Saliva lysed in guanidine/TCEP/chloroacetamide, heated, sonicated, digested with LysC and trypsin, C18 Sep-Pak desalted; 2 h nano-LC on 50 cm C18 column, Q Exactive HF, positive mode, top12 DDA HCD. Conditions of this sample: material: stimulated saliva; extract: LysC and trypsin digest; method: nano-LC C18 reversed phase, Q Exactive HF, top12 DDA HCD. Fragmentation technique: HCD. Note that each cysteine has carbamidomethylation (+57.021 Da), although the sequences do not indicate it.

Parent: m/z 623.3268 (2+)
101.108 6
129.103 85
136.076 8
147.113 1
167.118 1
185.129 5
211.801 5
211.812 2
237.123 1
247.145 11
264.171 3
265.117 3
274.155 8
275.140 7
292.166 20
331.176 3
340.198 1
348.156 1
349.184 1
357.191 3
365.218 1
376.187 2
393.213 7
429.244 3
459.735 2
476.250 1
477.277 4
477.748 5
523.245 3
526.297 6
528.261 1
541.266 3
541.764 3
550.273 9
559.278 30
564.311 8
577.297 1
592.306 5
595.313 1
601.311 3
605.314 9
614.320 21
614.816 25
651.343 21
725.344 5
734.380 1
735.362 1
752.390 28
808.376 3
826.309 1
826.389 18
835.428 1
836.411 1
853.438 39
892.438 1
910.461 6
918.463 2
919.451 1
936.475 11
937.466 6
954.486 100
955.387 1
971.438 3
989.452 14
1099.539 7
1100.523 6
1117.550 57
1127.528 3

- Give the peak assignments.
  y1 +K (147.113) | y4 +SSR (477.277) | y5 +S (564.311) | y6 +S (651.343) | y7 +T (752.390) | y8 +T (853.438) | y9 +T (954.486) | y9 2+ (477.748) | y10 +Y (1117.550) | y10 2+ (559.278) | b2 +KY (292.166) | b3 +T (393.213) | b5 +TT (595.313) | b10 (1099.539) | b10 2+ (550.273) | y1-H2O (129.103) | y7-H2O (734.380) | y7-NH3 (735.362) | y8-H2O (835.428) | y8-NH3 (836.411) | y9-H2O (936.475) | y9-NH3 (937.466) | y10-NH3 (1100.523) | b2-H2O (274.155) | b2-NH3 (275.140) | b3-NH3 (376.187) | b4-H2O (476.250) | b5-H2O (577.297) | b10-H2O 2+ (541.266) | b10-NH3 2+ (541.764) | a1 (101.108) | a2 (264.171) | a3 (365.218) | precursor-H2O 2+ (614.320) | precursor-NH3 2+ (614.816) | internal YT-CO (237.123) | internal YT (265.117) | internal SSR (331.176) | Imm-Y (136.076)

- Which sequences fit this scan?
  KYTTTSSSSRK [99%]

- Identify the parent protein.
  Keratin, type II cytoskeletal 6A (KRT6A, P02538), residues 550 to 560 (shared; other genes: 2).

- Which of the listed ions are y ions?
  y1, y4, y5, y6, y7, y8, y9 and y10.

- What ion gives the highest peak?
  m/z 954.486 is assigned as y9, that is, the last 9 residues (TTTSSSSRK), charge 1+.

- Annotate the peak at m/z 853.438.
  m/z 853.438 is labelled y8, which refers to the last 8 residues (TTSSSSRK), charge 1+.